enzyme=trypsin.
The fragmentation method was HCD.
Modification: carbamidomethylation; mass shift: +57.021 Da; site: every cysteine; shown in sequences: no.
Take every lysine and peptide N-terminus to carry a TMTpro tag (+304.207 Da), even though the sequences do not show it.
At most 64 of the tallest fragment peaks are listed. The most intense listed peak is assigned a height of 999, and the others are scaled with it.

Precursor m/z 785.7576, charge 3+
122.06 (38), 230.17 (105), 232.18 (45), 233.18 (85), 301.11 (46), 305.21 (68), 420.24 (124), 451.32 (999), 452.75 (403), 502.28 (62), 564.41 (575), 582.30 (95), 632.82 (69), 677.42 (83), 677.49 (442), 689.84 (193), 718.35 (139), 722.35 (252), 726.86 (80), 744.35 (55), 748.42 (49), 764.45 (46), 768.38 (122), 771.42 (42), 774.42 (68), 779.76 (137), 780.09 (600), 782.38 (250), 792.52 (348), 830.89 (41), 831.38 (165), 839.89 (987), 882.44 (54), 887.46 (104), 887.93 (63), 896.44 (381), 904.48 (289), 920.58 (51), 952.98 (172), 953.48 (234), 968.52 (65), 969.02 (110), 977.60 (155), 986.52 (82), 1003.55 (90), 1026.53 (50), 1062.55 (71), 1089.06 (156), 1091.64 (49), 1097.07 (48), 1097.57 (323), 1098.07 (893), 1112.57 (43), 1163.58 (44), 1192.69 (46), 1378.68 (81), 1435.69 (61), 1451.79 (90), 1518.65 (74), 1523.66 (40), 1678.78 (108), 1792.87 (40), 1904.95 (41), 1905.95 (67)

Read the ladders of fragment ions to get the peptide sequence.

The 3+ precursor ion, m/z 785.7576, has neutral mass 2354.251 Da.

The y-ion series, read from the C-terminus, with a start of 19.018 (water plus a proton):
y1 451.32: +432.30 = K(+304.21)
y2 564.41: +113.09 = L/I
y3 677.49: +113.08 = L/I
y4 792.52: +115.03 = D
y5 920.58: +128.06 = Q
y6 977.60: +57.02 = G
y7 1091.64: +114.04 = N
y8 1192.69: +101.05 = T
y10 1451.79: +259.10 = a gap that could be C(+57.02) + V, or M + Q
The whole peptide (MH+) lies 903.47 above the last y ion, matching an unread stretch

b series from the N-terminal end, starting value H+ (1.007):
b1 420.24: +419.23 = D with the terminal +304.21
b ion 904.48: +484.24 = an unread stretch
b ion 1003.55: +99.07 = V
b ion 1163.58: +160.03 = C(+57.02)
b ion 1378.68: +215.10 = a gap that could be N + T, or Q + S
b ion 1435.69: +57.01 = G
b ion 1678.78: +243.09 = a gap that could be D + Q, or E + N, or G + W
b ion 1904.95: +226.17 = maybe L/I + L/I
Difference between MH+ less water and the last b ion: 432.30 = K(+304.21)

What the steps support is D{484.24}VCTNGQDLLK; they leave the rest open. Mass does not tell L from I, so L stands for either.

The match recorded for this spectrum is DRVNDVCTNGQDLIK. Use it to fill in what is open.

RVND weighs 484.239, for the gap of 484.24.
Whole peptide: calculated 2354.251 Da, measured 2354.251.

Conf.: 99%
Fragment annotation:
int. GQD	301.11
tag ion	305.21
b1	420.24
y1	451.32
b5 2+	452.75
b6 2+	502.28
y2	564.41
b7 2+	582.30
b8 2+	632.82
y3	677.49
b9 2+	689.84
b10 2+	718.35
precursor-H2O 3+	779.76
precursor-NH3 3+	780.09
b11 2+	782.38
y4	792.52
b12-H2O 2+	830.89
b12-NH3 2+	831.38
b12 2+	839.89
b5-NH3	887.46
b13-NH3 2+	887.93
b13 2+	896.44
b5	904.48
y5	920.58
b14 2+	952.98
b14 2+ M+1	953.48
y14 2+	968.52
y14 2+ M+1	969.02
y6	977.60
b6-NH3	986.52
b6	1003.55
y7	1091.64
b7	1163.58
y8	1192.69
b9	1378.68
b10	1435.69
y10	1451.79
b12	1678.78
b14	1904.95
b14 M+1	1905.95